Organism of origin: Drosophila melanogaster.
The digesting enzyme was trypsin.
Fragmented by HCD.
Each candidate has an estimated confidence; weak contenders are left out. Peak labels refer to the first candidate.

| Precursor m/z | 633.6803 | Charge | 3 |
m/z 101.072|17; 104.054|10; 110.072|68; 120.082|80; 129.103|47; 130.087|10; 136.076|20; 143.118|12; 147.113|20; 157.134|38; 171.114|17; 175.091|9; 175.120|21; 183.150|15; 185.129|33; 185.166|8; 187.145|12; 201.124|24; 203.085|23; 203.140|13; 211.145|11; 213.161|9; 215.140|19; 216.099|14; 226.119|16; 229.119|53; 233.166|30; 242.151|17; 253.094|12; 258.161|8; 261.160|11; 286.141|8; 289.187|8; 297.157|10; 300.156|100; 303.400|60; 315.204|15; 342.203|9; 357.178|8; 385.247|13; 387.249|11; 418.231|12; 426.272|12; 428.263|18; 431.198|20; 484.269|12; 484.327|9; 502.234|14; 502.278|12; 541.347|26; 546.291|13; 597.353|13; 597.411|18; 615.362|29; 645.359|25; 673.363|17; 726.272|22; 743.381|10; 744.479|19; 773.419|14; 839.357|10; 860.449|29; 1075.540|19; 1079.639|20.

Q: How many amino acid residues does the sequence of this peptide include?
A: 19 amino acid residues.

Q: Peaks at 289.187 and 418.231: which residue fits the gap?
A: Spacing 129.044 -> glutamate (E), residue mass 129.043.

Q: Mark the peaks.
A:
- 101.072: imm Q
- 129.103: y(1)-H2O
- 130.087: y(1)-NH3
- 147.113: y(1)
- 157.134: a(2)
- 185.129: b(2)
- 201.124: y(2)-NH3
- 289.187: y(3)
- 418.231: y(4)
- 426.272: b(5)
- 546.291: y(5)
- 645.359: y(6)
- 773.419: y(7)
- 860.449: y(8)
- 1075.540: y(10)

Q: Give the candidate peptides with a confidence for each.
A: ALLGAIDGISQSQVQEAAK, probability 99%

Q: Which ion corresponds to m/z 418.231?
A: That's y(4) at m/z 418.231, in other words the last 4 residues (EAAK), charge 1+.

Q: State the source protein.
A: AT02348p (UQCR-C2, Q9VV75), residues 397 to 415.